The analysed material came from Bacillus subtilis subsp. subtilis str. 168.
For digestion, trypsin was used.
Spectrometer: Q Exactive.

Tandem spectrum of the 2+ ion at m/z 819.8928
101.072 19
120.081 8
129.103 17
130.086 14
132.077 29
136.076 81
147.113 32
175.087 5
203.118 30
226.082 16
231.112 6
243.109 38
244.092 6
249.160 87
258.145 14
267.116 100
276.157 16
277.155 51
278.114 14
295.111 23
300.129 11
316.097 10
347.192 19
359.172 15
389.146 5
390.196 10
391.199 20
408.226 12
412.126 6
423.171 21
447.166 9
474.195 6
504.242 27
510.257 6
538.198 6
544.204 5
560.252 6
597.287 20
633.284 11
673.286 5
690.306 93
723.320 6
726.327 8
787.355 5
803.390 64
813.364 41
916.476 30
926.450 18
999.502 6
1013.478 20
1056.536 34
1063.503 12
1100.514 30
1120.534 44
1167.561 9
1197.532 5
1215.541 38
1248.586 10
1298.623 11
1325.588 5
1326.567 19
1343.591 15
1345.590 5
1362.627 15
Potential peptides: {"LYNQGM[Oxidation]ILGENNEK": "confident, 99%"}
Explained intensity: 58% | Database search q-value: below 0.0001 | From protein: Leucine--tRNA ligase (leuS, P36430) | Order not shown by the fragments: L1-Y2
Peak assignments: imm(Q) at 101.072 | y1-H2O at 129.103 | y1-NH3 at 130.086 | imm(Y) at 136.076 | y1 at 147.113 | int EN-H2O at 226.082 | int NQ at 243.109 | int EN at 244.092 | a2 at 249.160 | y2-H2O at 258.145 | y2 at 276.157 | b2 at 277.155 | int YN at 278.114 | int NQG at 300.129 | y3 at 390.196 | b3 at 391.199 | int NQGM[Oxidation] at 447.166 | y4 at 504.242 | y5 at 633.284 | y6-NH3 at 673.286 | y6 at 690.306 | b6 at 723.320 | y7 at 803.390 | y8 at 916.476 | y10-CH4SO at 1056.536 | y9 at 1063.503 | y10 at 1120.534 | y11 at 1248.586 | y12 at 1362.627